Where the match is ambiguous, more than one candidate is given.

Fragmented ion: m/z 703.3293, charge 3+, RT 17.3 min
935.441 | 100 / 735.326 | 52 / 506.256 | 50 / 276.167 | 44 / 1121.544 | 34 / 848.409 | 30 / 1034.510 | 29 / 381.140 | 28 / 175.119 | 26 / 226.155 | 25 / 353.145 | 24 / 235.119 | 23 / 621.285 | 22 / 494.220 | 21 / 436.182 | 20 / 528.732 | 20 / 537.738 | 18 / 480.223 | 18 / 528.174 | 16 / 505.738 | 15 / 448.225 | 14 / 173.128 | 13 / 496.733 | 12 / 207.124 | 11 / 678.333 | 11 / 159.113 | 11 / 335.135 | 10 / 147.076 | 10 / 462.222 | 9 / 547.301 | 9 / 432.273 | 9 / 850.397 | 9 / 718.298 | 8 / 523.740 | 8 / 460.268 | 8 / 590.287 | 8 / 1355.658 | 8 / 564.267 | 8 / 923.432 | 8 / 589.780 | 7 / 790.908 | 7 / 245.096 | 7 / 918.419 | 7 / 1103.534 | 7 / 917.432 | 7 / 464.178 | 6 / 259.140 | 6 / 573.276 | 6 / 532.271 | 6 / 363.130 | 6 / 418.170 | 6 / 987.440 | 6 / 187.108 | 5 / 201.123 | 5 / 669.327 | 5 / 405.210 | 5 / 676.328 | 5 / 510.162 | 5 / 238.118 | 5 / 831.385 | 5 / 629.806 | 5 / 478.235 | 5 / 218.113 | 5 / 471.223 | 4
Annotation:
y8: 935.441
y6: 735.326
y4: 506.256
y2: 276.167
y10: 1121.544
y7: 848.409
y9: 1034.510
b4: 381.140
y1: 175.119
internal PK: 226.155
a4: 353.145
internal PH: 235.119
y5: 621.285
b9++: 494.220
b10-H2O++: 528.732
b10++: 537.738
b5: 528.174
internal SL-CO: 173.128
internal PH-CO: 207.124
y12++: 678.333
internal SV-CO: 159.113
internal PKPHS: 547.301
y6-NH3: 718.298
internal PKPH: 460.268
y12: 1355.658
b9-CH4SO: 923.432
y14++: 790.908
internal PM(ox): 245.096
y8-NH3: 918.419
y10-H2O: 1103.534
y8-H2O: 917.432
b5-CH4SO: 464.178
y2-NH3: 259.140
b4-H2O: 363.130
b9: 987.440
internal SV: 187.108
internal SL: 201.123
y12-H2O++: 669.327
y3: 405.210
b5-H2O: 510.162
y7-NH3: 831.385
y11++: 629.806
Leading candidate: (pyro)-QDGPM(ox)PKPHSVSLNDTETR
Assignment confidence: 99%
PTMs: cyclisation to pyroglutamate on the N-terminus and oxidation on M5; Formula: C87H138N26O33S; Theoretical neutral mass: 2106.9640 Da; Mass error: +1.0 ppm; Intensity explained: 79%; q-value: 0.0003; Protein match: Vesicle-associated membrane protein-associated protein A (VAPA, Q9P0L0); Position in protein: 155-173

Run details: The sample derives from Homo sapiens. Recorded for this sample: run type: fraction series; strain: 143B osteosarcoma-derived cybrid; genotype: lacking mitochondrial MT-CO1 (Cox1); extract: blue-native gel slice, in-gel tryptic digest; fraction: 36. Proteins were cut into peptides with trypsin. Acquisition: HCD on Q Exactive.